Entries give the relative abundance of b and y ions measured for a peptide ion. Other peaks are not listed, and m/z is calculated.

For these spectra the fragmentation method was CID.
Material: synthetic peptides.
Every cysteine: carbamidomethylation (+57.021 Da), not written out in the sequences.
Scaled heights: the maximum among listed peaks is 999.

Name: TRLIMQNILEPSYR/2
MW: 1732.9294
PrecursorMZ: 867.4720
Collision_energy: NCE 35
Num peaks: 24
338.182 20 y2
371.240 10 b3
439.243 20 y7^2
484.324 20 b4
485.779 30 b8^2
522.267 829 y4
615.365 20 b5
651.310 60 y5
738.898 10 y12^2
743.423 50 b6
764.394 100 y6
816.948 50 y13^2
857.466 90 b7
877.478 40 y7
970.550 60 b8
991.521 90 y8
1083.634 120 b9
1119.579 70 y9
1212.677 999 b10
1250.620 120 y10
1363.704 60 y11
1396.762 30 b12
1476.788 90 y12
1559.825 60 b13

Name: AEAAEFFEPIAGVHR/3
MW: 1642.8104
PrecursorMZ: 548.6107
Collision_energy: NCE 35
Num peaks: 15
201.087 60 b2
272.124 30 b3
343.161 20 b4
375.224 30 y7^2
468.268 10 y4
472.204 20 b5
513.280 70 y9^2
586.814 90 y10^2
619.272 10 b6
651.336 100 y11^2
652.389 110 y6
686.854 110 y12^2
722.373 999 y13^2
749.442 20 y7
786.894 20 y14^2

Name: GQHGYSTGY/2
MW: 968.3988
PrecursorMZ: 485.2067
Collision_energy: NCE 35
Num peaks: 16
182.081 709 y1
239.103 859 y2
323.146 40 b3
340.150 310 y3
380.168 140 b4
392.667 30 y7^2
394.670 90 b8^2
427.182 380 y4
456.696 10 y8^2
543.231 589 b5
590.246 50 y5
630.263 430 b6
647.267 50 y6
731.311 769 b7
784.326 30 y7
788.332 999 b8

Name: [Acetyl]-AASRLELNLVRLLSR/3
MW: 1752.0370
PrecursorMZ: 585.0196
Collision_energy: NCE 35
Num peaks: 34
175.119 60 y1
185.092 40 b2
244.663 40 y4^2
262.151 60 y2
271.158 20 b5^2
272.124 20 b3
322.714 30 y5^2
335.680 20 b6^2
372.248 40 y6^2
375.235 110 y3
428.225 150 b4
428.790 120 y7^2
449.243 50 b8^2
485.811 130 y8^2
488.319 360 y4
505.785 110 b9^2
541.309 170 b5
542.353 919 y9^2
555.319 30 b10^2
606.875 440 y10^2
633.370 290 b11^2
644.420 20 y5
663.417 999 y11^2
670.352 739 b6
689.912 140 b12^2
741.467 10 y12^2
743.489 10 y6
746.454 360 b13^2
783.436 220 b7
789.970 639 b14^2
820.502 10 y14^2
897.479 410 b8
1010.563 170 b9
1109.631 40 b10